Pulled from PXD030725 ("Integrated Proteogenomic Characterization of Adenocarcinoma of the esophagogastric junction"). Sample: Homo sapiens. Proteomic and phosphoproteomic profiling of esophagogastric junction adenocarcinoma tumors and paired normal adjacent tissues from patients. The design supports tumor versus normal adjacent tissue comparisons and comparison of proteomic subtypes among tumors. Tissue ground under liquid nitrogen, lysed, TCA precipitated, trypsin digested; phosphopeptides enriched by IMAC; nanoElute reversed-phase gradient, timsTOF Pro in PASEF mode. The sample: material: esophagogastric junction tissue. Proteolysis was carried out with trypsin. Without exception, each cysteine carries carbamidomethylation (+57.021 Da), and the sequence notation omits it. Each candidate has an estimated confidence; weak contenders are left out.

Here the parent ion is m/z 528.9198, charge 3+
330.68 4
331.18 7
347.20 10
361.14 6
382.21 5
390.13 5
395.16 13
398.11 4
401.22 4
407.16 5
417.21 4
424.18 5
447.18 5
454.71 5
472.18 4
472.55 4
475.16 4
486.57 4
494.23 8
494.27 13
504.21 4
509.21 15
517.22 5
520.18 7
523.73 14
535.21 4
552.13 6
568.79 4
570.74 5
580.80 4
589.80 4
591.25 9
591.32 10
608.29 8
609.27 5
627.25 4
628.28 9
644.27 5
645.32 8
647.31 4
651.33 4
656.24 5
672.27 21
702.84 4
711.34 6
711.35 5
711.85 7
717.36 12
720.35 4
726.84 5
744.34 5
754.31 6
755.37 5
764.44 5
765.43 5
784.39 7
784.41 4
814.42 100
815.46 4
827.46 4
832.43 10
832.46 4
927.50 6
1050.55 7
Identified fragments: 814.42 (y8), 672.27 (b5), 509.21 (internal-NEQH), 494.27 (y4), 395.16 (internal-EQH), 717.36 (y7), 591.32 (y5), 347.20 (y3), 645.32 (y12-18^2), 494.23 (internal-EQHV), 1050.55 (y10), 754.31 (b6-17), 390.13 (b3-17), 407.16 (b3), 711.35 (y13^2), 330.68 (y6^2), 580.80 (y11-18^2), 589.80 (y11^2), 702.84 (y13-17^2), 535.21 (b4)
Likeliest peptide: YNEQHVPGS[Dehydrated]PFTAR
Probability correct: 0.90
Other candidates: none in contention
Modified residues: dehydration on S9
Chemical formula: C71H101N21O21
Calculated monoisotopic mass: 1583.7481 Da
Explained intensity: 52%
Bond coverage: 10 of 13
From protein: Filamin-A (FLNA, P21333)
Protein's organism: Homo sapiens